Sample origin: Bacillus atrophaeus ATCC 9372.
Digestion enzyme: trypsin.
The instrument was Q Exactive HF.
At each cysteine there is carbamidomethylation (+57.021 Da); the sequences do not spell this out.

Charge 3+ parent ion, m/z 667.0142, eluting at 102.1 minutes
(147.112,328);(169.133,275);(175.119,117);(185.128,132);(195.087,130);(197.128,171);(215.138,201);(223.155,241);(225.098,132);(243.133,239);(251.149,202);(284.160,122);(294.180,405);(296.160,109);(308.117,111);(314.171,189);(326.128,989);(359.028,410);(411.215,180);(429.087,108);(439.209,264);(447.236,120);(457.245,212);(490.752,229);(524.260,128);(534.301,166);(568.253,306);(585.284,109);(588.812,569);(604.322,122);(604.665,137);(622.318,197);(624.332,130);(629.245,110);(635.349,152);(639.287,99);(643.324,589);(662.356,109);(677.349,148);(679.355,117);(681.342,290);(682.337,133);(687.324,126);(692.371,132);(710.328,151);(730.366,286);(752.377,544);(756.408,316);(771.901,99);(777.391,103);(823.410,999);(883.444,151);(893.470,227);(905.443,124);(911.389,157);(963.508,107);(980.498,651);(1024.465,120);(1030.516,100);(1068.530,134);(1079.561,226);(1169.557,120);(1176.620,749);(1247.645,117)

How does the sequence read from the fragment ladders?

The precursor, m/z 667.0142 with charge state 3+, has neutral mass 1998.021 Da.

y series, C-terminal residue first, counted from water plus a proton (19.018):
y1 147.112: +128.094 = K
y2 294.180: +147.068 = F
y3 457.245: +163.065 = Y
y4 643.324: +186.079 = W
y5 756.408: +113.084 = L/I
y6 893.470: +137.062 = H
y7 980.498: +87.028 = S
y8 1079.561: +99.063 = V
y9 1176.620: +97.059 = P
y10 1247.645: +71.025 = A
What is left from the last y ion to MH+: 751.38 = an unassigned stretch

b fragments, read from the N-terminus, starting with one proton (1.007):
b? 326.128: +325.121 = an unassigned stretch
b? 439.209: +113.081 = L/I
b? 568.253: +129.044 = E
b? 681.342: +113.089 = L/I
b? 752.377: +71.035 = A
b? 823.410: +71.033 = A

The steps fix <325.121>LELAAPVSHLWYFK, where a mass stands for residues that they leave open. L = Leu or Ile.

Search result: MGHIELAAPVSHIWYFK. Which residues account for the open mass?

MGH weighs 325.121, for the gap of 325.121.
Its calculated mass is 1998.019 Da, and the precursor gives 1998.021.

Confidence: 99%
Peak identities: y1 = 147.112 | int PV-CO = 169.133 | int LA = 185.128 | int GH = 195.087 | int PV = 197.128 | int IE-CO = 215.138 | int HI-CO = 223.155 | int SH = 225.098 | int IE = 243.133 | int HI = 251.149 | int PVS = 284.160 | y2 = 294.180 | int ELA-H2O = 296.160 | b3-H2O = 308.117 | int ELA = 314.171 | b3 = 326.128 | a4 = 411.215 | b4 = 439.209 | y6++ = 447.236 | y3 = 457.245 | y7++ = 490.752 | int SHIW = 524.260 | int PVSHI = 534.301 | b5 = 568.253 | y9++ = 588.812 | y15+++ = 604.322 | b12++ = 622.318 | y10++ = 624.332 | y4 = 643.324 | b6 = 681.342 | b7 = 752.377 | y5 = 756.408 | b14++ = 771.901 | b8 = 823.410 | y6 = 893.470 | y7 = 980.498 | y8 = 1079.561 | y9 = 1176.620 | y10 = 1247.645